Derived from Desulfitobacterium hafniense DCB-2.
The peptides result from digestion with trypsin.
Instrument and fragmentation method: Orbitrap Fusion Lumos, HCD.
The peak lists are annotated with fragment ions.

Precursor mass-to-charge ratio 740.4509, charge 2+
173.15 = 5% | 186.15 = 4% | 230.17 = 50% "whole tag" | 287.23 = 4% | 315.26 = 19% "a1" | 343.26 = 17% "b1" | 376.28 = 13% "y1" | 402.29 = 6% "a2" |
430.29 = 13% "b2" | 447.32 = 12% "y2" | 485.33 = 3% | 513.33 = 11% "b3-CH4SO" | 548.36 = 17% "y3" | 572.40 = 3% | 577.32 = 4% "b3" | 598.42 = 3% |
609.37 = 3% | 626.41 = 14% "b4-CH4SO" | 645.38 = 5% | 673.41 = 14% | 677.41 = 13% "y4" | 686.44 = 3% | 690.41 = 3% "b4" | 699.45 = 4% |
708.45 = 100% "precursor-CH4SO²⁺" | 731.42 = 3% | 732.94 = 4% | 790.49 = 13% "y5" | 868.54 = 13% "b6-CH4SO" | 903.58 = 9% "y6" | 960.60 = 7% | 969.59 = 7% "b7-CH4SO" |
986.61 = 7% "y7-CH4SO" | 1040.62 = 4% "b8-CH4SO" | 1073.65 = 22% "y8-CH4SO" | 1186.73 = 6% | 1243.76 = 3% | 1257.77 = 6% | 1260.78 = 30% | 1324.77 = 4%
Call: [TMT6plex]-ISM[Oxidation]LLETAK[TMT6plex]
Estimated confidence: 99%
Other contenders: none found
Chemical formula: C60[13C]8H120N12[15N]2O19S; Calculated mass: 1478.8784 Da; Error: +6.0 ppm; Intensity explained: 76%; Bonds covered: 8 of 8; From protein: Citryl-CoA lyase (Dhaf_3086, B8G048); Residues: 124-132; Species: Desulfitobacterium hafniense; Order taken from the database: none